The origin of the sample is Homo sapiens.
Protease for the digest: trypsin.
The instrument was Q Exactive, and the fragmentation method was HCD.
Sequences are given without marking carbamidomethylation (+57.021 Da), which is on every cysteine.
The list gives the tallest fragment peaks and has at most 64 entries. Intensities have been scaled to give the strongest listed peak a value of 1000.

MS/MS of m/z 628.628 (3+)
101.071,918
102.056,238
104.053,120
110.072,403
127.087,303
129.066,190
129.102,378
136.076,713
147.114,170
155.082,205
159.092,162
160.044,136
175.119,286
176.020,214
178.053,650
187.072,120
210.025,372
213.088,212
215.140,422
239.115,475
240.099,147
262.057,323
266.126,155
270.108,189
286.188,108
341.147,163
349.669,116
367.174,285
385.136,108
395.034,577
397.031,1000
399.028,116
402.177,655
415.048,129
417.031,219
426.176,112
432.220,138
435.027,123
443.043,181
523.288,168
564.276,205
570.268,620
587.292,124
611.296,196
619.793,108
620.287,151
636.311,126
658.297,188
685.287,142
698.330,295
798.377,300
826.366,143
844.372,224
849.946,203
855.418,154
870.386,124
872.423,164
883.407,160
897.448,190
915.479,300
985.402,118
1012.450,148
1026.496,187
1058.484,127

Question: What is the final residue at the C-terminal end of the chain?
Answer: V = valine.

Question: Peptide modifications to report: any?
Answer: No.

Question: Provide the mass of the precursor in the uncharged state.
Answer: It is 1882.862 Da, since (m/z − 1.00728) × 3 gives that value.

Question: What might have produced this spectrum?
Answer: THYPAQQGEYQTHQPV
Probability correct: 0.99
Not ruled out: nothing close

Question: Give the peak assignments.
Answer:
101.071 → Q immonium
102.056 → E immonium
110.072 → H immonium
136.076 → Y immonium
215.140 → y(2)
239.115 → b(2)
341.147 → b(6)-NH3++
349.669 → b(6)++
367.174 → internal-QTH
402.177 → b(3)
564.276 → y(5)-NH3
570.268 → b(5)
698.330 → b(6)
826.366 → b(14)-H2O++
855.418 → a(8)
872.423 → y(7)
883.407 → b(8)
1012.450 → b(9)
1058.484 → y(9)

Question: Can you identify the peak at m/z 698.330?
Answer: m/z 698.330 = b(6); the first 6 residues (THYPAQ), charge 1+.

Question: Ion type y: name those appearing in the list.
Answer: y2, y7 and y9.

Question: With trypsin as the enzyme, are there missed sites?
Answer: No.

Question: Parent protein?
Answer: BAG family molecular chaperone regulator 3 (BAG3, O95817), residues 231 to 246.